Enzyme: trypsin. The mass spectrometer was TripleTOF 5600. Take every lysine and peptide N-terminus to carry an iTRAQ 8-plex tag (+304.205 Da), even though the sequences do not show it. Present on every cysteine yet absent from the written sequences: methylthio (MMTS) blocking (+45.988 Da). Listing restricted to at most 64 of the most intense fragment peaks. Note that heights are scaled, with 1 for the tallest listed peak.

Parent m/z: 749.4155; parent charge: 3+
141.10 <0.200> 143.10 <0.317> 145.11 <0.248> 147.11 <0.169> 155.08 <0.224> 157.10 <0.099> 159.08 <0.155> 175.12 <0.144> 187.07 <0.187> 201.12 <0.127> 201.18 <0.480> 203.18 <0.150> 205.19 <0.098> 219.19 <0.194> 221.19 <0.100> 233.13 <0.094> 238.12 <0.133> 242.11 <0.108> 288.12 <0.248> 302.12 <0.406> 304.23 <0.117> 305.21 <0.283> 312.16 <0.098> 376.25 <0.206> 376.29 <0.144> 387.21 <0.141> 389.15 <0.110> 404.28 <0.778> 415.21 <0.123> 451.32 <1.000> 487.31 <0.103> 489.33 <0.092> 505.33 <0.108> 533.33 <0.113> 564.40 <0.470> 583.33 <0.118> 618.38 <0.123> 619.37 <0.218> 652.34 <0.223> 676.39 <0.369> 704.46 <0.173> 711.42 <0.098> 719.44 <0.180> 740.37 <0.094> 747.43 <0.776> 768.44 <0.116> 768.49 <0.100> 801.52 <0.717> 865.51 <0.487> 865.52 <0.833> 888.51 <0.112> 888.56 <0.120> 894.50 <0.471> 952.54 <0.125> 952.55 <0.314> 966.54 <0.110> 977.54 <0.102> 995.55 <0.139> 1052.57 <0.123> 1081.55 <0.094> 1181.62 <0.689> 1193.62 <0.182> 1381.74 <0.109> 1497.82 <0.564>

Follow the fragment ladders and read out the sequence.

The 3+ precursor ion, m/z 749.4155, has neutral mass 2245.225 Da.

y series | from C-terminus | start H2O + H+ (19.018):
y1 451.32: +432.30 = K(+304.21)
y2 564.40: +113.08 = L/I
y? 865.51: +301.11 = perhaps D + W (order unknown)
y? 952.54: +87.03 = S
What remains between the final y ion and the whole peptide (MH+)? 1293.69 = an unassigned stretch

b ladder as read from the N-terminus, with a proton (1.007) as the base:
b1 404.28: +403.27 = V with the terminal +304.21
b2 505.33: +101.05 = T
b3 619.37: +114.04 = N
b4 676.39: +57.02 = G
b5 747.43: +71.04 = A
b6 894.50: +147.07 = F
b7 995.55: +101.05 = T
b8 1052.57: +57.02 = G
b9 1181.62: +129.05 = E
b11 1381.74: +200.12 = perhaps L/I + S, or T + V (order unknown)

From b 1181.62, y 952.54 and the neutral mass: 113.08 = L/I

Partial sequence: VTNGAFTGELS(301.11 Da)LK. Each L may be isoleucine.

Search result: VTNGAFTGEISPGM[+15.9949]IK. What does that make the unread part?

301.11 = PGM[+15.9949] (calculated 301.110)
Peptide mass: 2245.224 Da (calculated).

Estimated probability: 0.98
Annotation: y1 451.32; y2 564.40; y5 865.51; y6 952.54; b1 404.28; b2 505.33; b3 619.37; b4 676.39; b5 747.43; b6 894.50; b7 995.55; b8 1052.57; b9 1181.62; b11 1381.74; y4-CH4SO 704.46; y5-CH4SO 801.52; b2-H2O 487.31; b7-H2O 977.54; a1 376.29; a5 719.44; SPG internal 242.11; PGM[+15.9949] internal 302.12; SPGM[+15.9949] internal 389.15; intact tag 305.21